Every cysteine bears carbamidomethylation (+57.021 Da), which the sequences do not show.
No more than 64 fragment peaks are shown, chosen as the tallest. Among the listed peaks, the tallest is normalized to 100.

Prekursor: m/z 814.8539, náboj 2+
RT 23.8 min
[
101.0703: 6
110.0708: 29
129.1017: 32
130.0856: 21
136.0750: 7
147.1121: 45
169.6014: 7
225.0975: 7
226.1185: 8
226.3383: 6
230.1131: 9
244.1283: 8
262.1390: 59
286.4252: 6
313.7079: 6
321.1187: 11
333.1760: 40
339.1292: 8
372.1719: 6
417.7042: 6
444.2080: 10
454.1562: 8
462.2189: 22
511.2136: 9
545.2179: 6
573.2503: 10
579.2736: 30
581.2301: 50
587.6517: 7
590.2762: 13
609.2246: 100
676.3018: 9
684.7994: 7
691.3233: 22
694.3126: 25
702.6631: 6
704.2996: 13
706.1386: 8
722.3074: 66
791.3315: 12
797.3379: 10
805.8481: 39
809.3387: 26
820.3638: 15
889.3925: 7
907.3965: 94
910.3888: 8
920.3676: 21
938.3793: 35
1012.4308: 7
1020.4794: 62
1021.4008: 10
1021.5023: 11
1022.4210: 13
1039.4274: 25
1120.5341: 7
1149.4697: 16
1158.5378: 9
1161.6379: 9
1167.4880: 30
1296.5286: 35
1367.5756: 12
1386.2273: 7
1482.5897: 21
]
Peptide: (pyro)-EGSTDHLSETQEADK (weak)
Fragment assignments: 101.0703 [Imm-Q], 110.0708 [Imm-H], 129.1017 [y1-H2O], 130.0856 [y1-NH3], 147.1121 [y1], 230.1131 [int(TQ)], 244.1283 [y2-H2O], 262.1390 [y2], 333.1760 [y3], 339.1292 [b4-H2O], 444.2080 [y4-H2O], 454.1562 [b5-H2O], 462.2189 [y4], 511.2136 [b10-H2O++], 573.2503 [y5-NH3], 579.2736 [y10++], 581.2301 [a6], 590.2762 [y5], 609.2246 [b6], 691.3233 [y6], 694.3126 [a7], 704.2996 [b7-H2O], 722.3074 [b7], 791.3315 [b8-H2O], 805.8481 [precursor-H2O++], 809.3387 [b8], 820.3638 [y7], 889.3925 [y8-H2O], 907.3965 [y8], 910.3888 [a9], 920.3676 [b9-H2O], 938.3793 [b9], 1020.4794 [y9], 1039.4274 [b10], 1149.4697 [b11-H2O], 1167.4880 [b11], 1296.5286 [b12], 1367.5756 [b13], 1482.5897 [b14]

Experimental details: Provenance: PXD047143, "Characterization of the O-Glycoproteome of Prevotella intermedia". The biological material was derived from Prevotella intermedia ATCC 25611 = DSM 20706. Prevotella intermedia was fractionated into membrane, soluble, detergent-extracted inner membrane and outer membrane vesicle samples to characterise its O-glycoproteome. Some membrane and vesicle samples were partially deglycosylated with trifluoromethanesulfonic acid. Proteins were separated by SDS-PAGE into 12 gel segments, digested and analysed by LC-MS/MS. Sample conditions: strain: ATCC 25611. Digestion of the proteins employed trypsin. Measurements were performed with Orbitrap Fusion Lumos as the instrument.